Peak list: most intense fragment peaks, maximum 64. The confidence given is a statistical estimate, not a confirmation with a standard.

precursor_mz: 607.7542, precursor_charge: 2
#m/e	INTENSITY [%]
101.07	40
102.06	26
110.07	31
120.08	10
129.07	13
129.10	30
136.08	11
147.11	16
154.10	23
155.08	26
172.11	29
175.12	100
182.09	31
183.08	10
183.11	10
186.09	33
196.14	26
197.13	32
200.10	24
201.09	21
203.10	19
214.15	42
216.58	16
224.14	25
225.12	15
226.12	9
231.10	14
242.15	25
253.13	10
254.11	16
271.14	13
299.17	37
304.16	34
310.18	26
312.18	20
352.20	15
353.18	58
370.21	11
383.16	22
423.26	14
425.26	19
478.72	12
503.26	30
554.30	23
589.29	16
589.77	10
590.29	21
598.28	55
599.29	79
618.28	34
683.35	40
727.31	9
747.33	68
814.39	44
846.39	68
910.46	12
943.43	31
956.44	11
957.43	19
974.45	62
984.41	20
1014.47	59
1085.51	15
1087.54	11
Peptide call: TEEQMEEYR
Probability: 0.90
Runners-up: none found
Mods: none | Chemical formula: C49H75N13O21S | Theoretical neutral mass: 1213.4921 Da | Bond coverage: 3 of 8 | Measured neutral mass: 1213.494 Da | Order not fixed by the main ion series: T1-E2, E3-Q4, M5-Y8
Identified fragments:
ion	m/z
y1	175.12
immonium Q	101.07
immonium E	102.06
y7	984.41
a2	203.10
b2	231.10
immonium Y	136.08
y5	727.31
Further peaks fit a co-eluting peptide: QAAEMEELHR, charge 2, m/z 607.29; its peaks: b2 200.10, b3 271.14, y2 312.18, y3 425.26, y4 554.30, y5 683.35, y6 814.39, y7 943.43, y8 1014.47, y9 1085.51

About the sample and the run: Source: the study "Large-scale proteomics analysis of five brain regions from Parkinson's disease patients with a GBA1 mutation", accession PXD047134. Sample: Homo sapiens. Peptides were produced with trypsin as the protease. Precursors were fragmented using HCD; instrument: Q Exactive HF.